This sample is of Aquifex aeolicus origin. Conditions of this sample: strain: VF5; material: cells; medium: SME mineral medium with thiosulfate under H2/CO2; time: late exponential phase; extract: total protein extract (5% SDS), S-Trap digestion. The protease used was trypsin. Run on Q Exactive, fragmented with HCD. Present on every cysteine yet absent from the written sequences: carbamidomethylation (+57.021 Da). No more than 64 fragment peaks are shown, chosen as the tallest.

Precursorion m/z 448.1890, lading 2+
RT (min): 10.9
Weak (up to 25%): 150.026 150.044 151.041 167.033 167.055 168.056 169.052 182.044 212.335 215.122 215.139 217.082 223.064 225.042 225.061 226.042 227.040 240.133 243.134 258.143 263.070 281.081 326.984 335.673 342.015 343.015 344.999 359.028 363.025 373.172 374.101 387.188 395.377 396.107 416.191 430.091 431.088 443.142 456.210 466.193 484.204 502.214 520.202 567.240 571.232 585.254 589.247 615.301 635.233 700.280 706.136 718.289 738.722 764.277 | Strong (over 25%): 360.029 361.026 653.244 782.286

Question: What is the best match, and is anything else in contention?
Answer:
1) IEKEDM(ox)D, 0.95

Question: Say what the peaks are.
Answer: y6 782.286 | y5 653.244 | a2 215.139 | y6-H2O 764.277 | y6-CH4SO 718.289 | y5-CH4SO 589.247 | b2 243.134 | precursor-CH4SO++ 416.191 | EKE internal 387.188 | y2-H2O 263.070 | KED internal 373.172 | y2 281.081 | y2-CH4SO 217.082 | EKED internal 502.214 | y3 396.107 | b5 615.301 | y5-H2O 635.233